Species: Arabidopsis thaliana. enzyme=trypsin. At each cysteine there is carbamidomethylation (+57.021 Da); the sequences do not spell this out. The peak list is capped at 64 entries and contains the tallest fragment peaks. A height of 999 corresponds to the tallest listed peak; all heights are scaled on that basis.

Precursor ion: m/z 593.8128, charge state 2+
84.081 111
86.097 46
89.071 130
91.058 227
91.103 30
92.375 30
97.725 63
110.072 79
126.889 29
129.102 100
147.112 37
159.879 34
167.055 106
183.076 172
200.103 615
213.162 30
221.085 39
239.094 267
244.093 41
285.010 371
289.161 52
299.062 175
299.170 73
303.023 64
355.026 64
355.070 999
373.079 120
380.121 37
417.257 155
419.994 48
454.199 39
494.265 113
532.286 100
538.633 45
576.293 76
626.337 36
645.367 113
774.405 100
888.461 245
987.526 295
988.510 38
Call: AQVNELDKNR
Reliability: secure
Modifications: none
Formula: C48H83N17O18
Calculated monoisotopic mass: 1185.6102 Da
Precursor mass error: +0.7 ppm
Share of listed intensity explained: 40%
Backbone bonds with an ion: 7 of 9
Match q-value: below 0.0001
Precursor neutral mass: 1185.611 Da
Stretches of unproven order: A1-Q2, N9-R10
What each peak is: 200.103 b2; 987.526 y8; 888.461 y7; 183.076 b2-NH3; 417.257 y3; 494.265 y8^2; 645.367 y5; 84.081 immonium K-NH3; 532.286 y4; 774.405 y6; 299.170 b3; 289.161 y2; 86.097 immonium L/I